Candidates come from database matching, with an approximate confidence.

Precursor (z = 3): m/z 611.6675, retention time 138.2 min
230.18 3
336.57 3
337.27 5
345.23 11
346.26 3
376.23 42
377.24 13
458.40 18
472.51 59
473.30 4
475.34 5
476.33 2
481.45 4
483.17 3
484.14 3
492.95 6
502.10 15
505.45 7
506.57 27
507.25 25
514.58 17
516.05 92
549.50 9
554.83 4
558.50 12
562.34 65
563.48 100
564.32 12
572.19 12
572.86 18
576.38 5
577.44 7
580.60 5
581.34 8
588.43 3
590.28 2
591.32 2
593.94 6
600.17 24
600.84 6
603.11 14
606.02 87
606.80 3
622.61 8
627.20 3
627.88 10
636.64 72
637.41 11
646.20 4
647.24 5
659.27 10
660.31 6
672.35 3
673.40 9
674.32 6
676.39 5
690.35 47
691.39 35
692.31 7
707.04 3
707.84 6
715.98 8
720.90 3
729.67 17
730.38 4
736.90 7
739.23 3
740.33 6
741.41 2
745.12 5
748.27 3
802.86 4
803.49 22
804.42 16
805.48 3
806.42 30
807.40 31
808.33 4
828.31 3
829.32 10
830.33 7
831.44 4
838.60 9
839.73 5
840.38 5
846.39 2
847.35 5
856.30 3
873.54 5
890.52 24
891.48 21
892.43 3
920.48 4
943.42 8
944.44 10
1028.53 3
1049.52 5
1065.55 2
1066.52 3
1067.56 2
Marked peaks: {"345.23": "b_1", "376.23": "y_1", "377.24": "y_1+i", "472.51": "b_5²⁺", "514.58": "y_6²⁺", "516.05": "b_6²⁺", "562.34": "y_2", "563.48": "b_7-H2O²⁺", "572.19": "b_7²⁺", "606.02": "prec-H2O³⁺", "636.64": "b_8²⁺", "659.27": "b_3", "660.31": "b_3+i", "673.40": "y_3-NH3", "690.35": "y_3", "729.67": "b_9²⁺", "803.49": "y_4", "806.42": "b_4", "890.52": "y_5", "943.42": "b_5"}
Top candidate: (tmt)-DQWFHSLQWK(tmt) - 99%
Chemical formula: C82[13C]8H127N19[15N]2O20
Precursor mass error: +1.7 ppm
Share of listed intensity explained: 56%
Cleavages seen: 8 of 9
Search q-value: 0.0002
Taxon: Homo sapiens
Observed mass: 1831.981 Da
Residues the ladder does not order: Q2-W3

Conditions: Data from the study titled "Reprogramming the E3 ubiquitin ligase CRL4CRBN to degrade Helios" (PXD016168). Species: Homo sapiens. Sample details: run type: fraction series; strain: Jurkat; material: cells; health: T-cell acute lymphoblastic leukemia cell line; time: 4 hours; tmt channels: vehicle (DMSO) x3, ALV1 1 µM, ALV2 1 µM; fraction: 1. The digesting enzyme was trypsin. Setup: Orbitrap Fusion Lumos, CID. Fragment tolerance: 0.5 m/z.